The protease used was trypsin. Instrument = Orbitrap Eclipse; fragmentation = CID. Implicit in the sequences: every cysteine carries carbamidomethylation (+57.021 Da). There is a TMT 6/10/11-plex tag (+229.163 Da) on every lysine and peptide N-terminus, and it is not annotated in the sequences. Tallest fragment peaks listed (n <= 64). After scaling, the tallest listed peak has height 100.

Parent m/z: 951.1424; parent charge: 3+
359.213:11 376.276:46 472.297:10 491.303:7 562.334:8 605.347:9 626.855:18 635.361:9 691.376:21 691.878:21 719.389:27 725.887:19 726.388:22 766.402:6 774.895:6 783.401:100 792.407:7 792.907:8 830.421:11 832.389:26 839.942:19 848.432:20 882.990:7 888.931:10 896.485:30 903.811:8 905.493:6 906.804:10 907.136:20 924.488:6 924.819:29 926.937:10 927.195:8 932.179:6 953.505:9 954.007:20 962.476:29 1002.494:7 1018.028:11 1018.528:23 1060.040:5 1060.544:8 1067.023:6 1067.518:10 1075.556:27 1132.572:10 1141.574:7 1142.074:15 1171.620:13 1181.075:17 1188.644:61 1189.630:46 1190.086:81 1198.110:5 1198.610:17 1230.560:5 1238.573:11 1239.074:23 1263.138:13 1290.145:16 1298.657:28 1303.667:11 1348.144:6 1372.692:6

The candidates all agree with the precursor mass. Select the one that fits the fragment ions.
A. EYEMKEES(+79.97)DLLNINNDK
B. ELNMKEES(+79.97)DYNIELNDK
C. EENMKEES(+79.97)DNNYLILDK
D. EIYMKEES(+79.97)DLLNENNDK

Chosen: D (EIYMKEES(+79.97)DLLNENNDK). How many b and y ions does each candidate match? 8 for A, 7 for B, 6 for C and 21 for D.

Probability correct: 0.99
Identified fragments: [(359.213, "b1"), (376.276, "y1"), (472.297, "b2"), (491.303, "y2"), (562.334, "b5(2+)"), (605.347, "y3"), (626.855, "b6(2+)"), (635.361, "b3"), (691.376, "b7(2+)"), (691.878, "b7(2+) 13C"), (719.389, "y4"), (725.887, "b8-H3PO4(2+)"), (726.388, "b8-H3PO4(2+) 13C"), (766.402, "b4"), (783.401, "b9-H3PO4(2+)"), (830.421, "y5-H2O"), (832.389, "b9(2+)"), (839.942, "b10-H3PO4(2+)"), (848.432, "y5"), (888.931, "b10(2+)"), (896.485, "b11-H3PO4(2+)"), (953.505, "b12-H3PO4(2+)"), (954.007, "b12-H3PO4(2+) 13C"), (962.476, "y6"), (1002.494, "b12(2+)"), (1018.028, "b13-H3PO4(2+)"), (1018.528, "b13-H3PO4(2+) 13C"), (1060.040, "y14-H3PO4(2+)"), (1060.544, "y14-H3PO4(2+) 13C"), (1067.023, "b13(2+)"), (1067.518, "b13(2+) 13C"), (1075.556, "y7"), (1141.574, "y15-H3PO4(2+)"), (1142.074, "y15-H3PO4(2+) 13C"), (1171.620, "y8-NH3"), (1188.644, "y8"), (1198.110, "y16-H3PO4(2+)"), (1238.573, "b16(2+)"), (1239.074, "b16(2+) 13C"), (1303.667, "y9"), (1372.692, "y10-H3PO4")]